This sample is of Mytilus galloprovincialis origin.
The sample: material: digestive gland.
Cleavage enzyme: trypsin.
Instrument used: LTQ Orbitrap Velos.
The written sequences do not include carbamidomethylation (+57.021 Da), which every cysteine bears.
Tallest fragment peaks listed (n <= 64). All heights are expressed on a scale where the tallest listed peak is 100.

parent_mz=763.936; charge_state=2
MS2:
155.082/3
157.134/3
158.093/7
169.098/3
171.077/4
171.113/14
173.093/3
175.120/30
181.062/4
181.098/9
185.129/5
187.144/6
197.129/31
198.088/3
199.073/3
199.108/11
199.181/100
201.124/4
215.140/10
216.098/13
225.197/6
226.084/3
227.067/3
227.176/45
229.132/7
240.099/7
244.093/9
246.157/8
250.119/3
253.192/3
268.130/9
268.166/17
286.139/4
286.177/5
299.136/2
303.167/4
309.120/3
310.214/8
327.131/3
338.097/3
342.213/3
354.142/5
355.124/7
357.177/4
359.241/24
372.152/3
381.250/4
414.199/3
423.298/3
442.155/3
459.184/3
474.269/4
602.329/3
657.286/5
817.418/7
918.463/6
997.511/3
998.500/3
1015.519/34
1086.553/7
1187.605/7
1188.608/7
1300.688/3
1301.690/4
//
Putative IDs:
1. LILTAPTSQQDLAR (confidence 99%)
Modified residues: none | Calculated monoisotopic mass: 1525.8464 Da | Explained intensity: 85% | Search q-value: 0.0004 | Taxon: Mytilus galloprovincialis | Observed mass: 1525.857 Da
Interpreted peaks:
y1 175.12
y2 246.16
y3 359.24
y4 474.27
y5 602.33
y7 817.42
y8 918.46
y9 1015.52
y10 1086.55
y11 1187.61
y12 1300.69
b2 227.18
y1-NH3 158.09
y2-NH3 229.13
y3-NH3 342.21
y9-H2O 997.51
y9-NH3 998.50
b4-H2O 423.30
a2 199.18
internal-TA-H2O 155.08
internal-LA-CO 157.13
internal-AP 169.10
internal-PT-CO 171.11
internal-TA 173.09
internal-PT-H2O 181.10
internal-LA 185.13
internal-LT-CO 187.14
internal-LT-H2O 197.13
internal-SQ-H2O 198.09
internal-PT 199.11
internal-LT 215.14
internal-SQ 216.10
internal-QD 244.09
internal-PTS-H2O 268.13
internal-LTA-H2O 268.17
internal-PTS 286.14
internal-LTA 286.18
internal-QDL 357.18
internal-QQD 372.15
internal-PTSQ 414.20
internal-SQQD 459.18
internal-PTSQQD 657.29
y11 M+1 1188.61
y12 M+1 1301.69